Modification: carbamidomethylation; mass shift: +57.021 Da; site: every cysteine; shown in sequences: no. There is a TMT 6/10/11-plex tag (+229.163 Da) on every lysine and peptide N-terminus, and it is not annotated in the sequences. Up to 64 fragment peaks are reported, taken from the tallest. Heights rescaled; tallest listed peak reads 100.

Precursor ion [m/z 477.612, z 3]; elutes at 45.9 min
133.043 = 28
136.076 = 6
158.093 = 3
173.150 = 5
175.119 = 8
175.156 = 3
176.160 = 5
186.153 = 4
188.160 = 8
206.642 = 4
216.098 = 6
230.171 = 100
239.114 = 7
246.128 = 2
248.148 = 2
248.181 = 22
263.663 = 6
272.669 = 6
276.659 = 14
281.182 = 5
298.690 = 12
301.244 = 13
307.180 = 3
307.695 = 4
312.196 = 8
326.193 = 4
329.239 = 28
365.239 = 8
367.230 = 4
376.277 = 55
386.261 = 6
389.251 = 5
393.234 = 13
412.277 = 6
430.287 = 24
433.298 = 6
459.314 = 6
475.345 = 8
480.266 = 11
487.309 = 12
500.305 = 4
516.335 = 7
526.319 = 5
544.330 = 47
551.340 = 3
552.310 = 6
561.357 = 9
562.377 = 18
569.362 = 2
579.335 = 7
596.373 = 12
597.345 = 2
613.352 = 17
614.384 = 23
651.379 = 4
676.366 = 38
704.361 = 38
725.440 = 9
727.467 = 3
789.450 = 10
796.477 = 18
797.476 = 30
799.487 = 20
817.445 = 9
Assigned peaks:
mz,ion
376.28,y(1)
614.38,y(3)
307.70,y(3)^2
727.47,y(4)
329.24,b(1)
430.29,b(2)
544.33,b(3)
704.36,b(4)
817.45,b(5)
459.31,y(2)-H2O
596.37,y(3)-H2O
298.69,y(3)-H2O^2
412.28,b(2)-H2O
526.32,b(3)-H2O
301.24,a(1)
516.34,a(3)
676.37,a(4)
789.45,a(5)
133.04,imm. C(cam)
230.17,whole tag
Top candidate: VTNCLHTK, 99%
Explained intensity: 57% | Cleavages seen: 6 of 7 | Protein: RCC1 and BTB domain-containing protein 1 (Rcbtb1, Q6NXM2) | Species: Mus musculus | Neutral mass: 1429.814 Da

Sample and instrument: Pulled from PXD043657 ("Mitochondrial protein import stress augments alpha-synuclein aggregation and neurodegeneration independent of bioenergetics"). The analysed material came from Mus musculus. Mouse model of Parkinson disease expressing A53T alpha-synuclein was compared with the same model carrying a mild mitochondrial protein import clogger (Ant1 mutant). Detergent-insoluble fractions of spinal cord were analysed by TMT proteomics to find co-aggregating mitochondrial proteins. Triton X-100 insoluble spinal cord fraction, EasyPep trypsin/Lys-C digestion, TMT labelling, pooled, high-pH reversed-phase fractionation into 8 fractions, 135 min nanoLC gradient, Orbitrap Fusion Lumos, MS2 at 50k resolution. The sample: material: spinal cord, Triton X-100 insoluble fraction; extract: 0.5% Triton X-100 insoluble fraction. Digestion protease: trypsin. Spectra were acquired on Orbitrap Fusion Lumos.